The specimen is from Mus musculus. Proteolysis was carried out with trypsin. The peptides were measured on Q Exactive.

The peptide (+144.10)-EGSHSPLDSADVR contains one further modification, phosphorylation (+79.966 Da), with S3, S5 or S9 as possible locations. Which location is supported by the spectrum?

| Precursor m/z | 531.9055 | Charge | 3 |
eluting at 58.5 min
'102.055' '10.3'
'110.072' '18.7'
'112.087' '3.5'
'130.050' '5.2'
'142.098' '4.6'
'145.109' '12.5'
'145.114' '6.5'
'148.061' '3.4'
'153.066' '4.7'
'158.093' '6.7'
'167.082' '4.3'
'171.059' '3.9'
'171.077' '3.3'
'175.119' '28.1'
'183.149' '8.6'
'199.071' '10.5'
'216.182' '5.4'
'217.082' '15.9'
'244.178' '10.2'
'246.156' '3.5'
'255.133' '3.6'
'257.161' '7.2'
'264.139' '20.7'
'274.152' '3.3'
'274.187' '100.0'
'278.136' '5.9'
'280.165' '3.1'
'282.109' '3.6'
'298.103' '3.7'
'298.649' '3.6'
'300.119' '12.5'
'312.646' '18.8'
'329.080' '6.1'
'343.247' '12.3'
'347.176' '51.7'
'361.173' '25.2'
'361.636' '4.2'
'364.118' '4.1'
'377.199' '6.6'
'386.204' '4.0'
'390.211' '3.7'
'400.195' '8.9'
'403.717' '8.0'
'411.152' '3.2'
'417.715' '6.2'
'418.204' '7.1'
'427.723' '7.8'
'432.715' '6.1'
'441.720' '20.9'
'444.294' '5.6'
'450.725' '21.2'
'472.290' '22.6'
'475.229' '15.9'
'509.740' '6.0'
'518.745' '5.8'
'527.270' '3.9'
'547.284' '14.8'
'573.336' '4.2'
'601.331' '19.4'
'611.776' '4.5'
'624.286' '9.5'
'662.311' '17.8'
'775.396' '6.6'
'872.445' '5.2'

S5 accounts for b4(2+) at 278.136 and b3 at 418.204, which S3 cannot do. Checked against y5 at 547.284, y6 at 662.311 and y7 at 775.396: S5 fits, no fit for S9. Site: S5. Peptide: (+144.10)-EGSHS(+79.97)PLDSADVR.

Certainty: very strong
Peak annotations: 274.187 y2; 175.119 y1; 361.173 b6-H3PO4(2+); 312.646 b5-H3PO4(2+); 110.072 H immonium; 662.311 y6; 475.229 b8-H3PO4(2+); 547.284 y5; 145.109 whole tag; 102.055 E immonium; 624.286 b5-H3PO4; 400.195 b3-H2O; 427.723 y8-H2O(2+); 257.161 y2-NH3; 418.204 b3; 158.093 y1-NH3; 775.396 y7; 417.715 b7-H3PO4(2+); 278.136 b4(2+); 518.745 b9-H3PO4(2+); 872.445 y8; 611.776 b11-H3PO4(2+); 361.636 b5(2+); 390.211 a3; 112.087 R-NH3 immonium; 246.156 a1; 274.152 b1